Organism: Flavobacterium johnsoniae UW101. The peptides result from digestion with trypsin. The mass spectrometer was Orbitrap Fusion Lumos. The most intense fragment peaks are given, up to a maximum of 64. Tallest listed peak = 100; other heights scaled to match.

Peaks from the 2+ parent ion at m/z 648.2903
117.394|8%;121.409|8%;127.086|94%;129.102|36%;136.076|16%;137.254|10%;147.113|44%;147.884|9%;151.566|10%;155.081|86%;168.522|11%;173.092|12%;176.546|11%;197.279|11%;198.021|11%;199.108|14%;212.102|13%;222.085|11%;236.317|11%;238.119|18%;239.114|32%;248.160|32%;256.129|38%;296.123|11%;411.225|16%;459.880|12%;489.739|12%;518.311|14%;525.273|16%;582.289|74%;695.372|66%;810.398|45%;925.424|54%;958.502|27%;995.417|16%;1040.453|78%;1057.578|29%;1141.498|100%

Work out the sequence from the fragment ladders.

Precursor neutral mass is 1294.566 Da (m/z 648.2903, charge state 2+).

Here is the y series, read from the C-terminus and starting from water plus a proton (19.018):
y1 147.113: +128.095 = K
y2 248.160: +101.047 = T
y3 411.225: +163.065 = Y
y5 582.289: +171.064 = a mass that would fit G + N
y6 695.372: +113.083 = L/I
y7 810.398: +115.026 = D
y8 925.424: +115.026 = D
y9 1040.453: +115.029 = D
y10 1141.498: +101.045 = T
Between the last y ion and the whole peptide (MH+): 154.08 = a mass that would fit G + P

With a proton (1.007) as the starting point, the b ladder from the N-terminus reads:
b2 155.081: +154.074 = a mass that would fit G + P
b3 256.129: +101.048 = T

Combined: {154.074}TDDDL{171.064}YTK. These steps give only the mass of each gap. I and L are not distinguished.

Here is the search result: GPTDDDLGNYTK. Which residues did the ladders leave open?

154.074 Da is GP, whose residues add up to 154.074.
171.064 Da is GN, whose residues add up to 171.064.
Total: 1294.568 Da calculated, 1294.566 Da from the precursor.

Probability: 0.99
Assignments:
- y10, 1141.498
- a2, 127.086
- b2, 155.081
- y9, 1040.453
- y5, 582.289
- y6, 695.372
- y8, 925.424
- y7, 810.398
- y1, 147.113
- b3, 256.129
- y1-H2O, 129.102
- y2, 248.160
- b3-H2O, 238.119
- y3, 411.225
- immonium Y, 136.076
- internal PT, 199.108